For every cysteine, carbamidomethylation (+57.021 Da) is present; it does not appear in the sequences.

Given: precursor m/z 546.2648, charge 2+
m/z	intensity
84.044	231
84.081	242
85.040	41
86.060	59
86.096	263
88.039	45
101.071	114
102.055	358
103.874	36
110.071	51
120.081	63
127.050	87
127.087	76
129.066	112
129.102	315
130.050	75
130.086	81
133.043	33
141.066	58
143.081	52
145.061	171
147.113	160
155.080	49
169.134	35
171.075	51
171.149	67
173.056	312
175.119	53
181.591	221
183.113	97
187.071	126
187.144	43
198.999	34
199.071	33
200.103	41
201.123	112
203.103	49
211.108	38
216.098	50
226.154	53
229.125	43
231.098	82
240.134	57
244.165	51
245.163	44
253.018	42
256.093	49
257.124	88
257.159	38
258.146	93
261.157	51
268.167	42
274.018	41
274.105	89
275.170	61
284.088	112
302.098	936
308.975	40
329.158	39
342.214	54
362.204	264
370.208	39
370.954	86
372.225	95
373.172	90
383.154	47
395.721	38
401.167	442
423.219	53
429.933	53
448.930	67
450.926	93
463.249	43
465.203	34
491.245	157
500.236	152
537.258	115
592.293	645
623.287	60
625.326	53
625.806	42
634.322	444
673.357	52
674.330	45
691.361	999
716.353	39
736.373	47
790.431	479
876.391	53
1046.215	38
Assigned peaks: 147.113 [y1 +K], 275.170 [y2 +Q], 362.204 [y3 +S], 491.245 [y4 +E], 592.293 [y5 +T], 691.361 [y6 +V], 790.431 [y7 +V], 395.721 [y7²⁺], 173.056 [b2 +N[+0.9840]G], 302.098 [b3 +E], 401.167 [b4 +V], 500.236 [b5 +V], 129.102 [y1-H2O], 130.086 [y1-NH3], 257.159 [y2-H2O], 258.146 [y2-NH3], 673.357 [y6-H2O], 674.330 [y6-NH3], 284.088 [b3-H2O], 383.154 [b4-H2O], 88.039 [a1], 145.061 [a2], 274.105 [a3], 373.172 [a4], 537.258 [parent-H2O²⁺], 183.113 [int(VT-H2O)], 187.071 [int(GE)], 201.123 [int(VT)], 203.103 [int(TE-CO)], 216.098 [int(SQ)], 231.098 [int(TE)], 84.044 [immonium E-H2O], 84.081 [immonium K-NH3], 101.071 [immonium Q], 102.055 [immonium E]
Proposed peptides: {"N[+0.9840]GEVVTESQK": "99%"}
Modifications: deamidation on N1
Calculated monoisotopic mass: 1090.5142 Da
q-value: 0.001
Taxon: Homo sapiens

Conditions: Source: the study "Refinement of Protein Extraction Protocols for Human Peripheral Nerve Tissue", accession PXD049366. The sample was obtained from Homo sapiens. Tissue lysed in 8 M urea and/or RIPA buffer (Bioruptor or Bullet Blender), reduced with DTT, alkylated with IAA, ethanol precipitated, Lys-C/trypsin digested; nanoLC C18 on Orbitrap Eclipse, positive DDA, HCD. Sample conditions: material: sural nerve tissue, fresh frozen; extract: RIPA buffer then 8 M urea, Bullet Blender; dose: 600 µg tissue. The proteins were cleaved with trypsin. Instrument: Orbitrap Eclipse, HCD.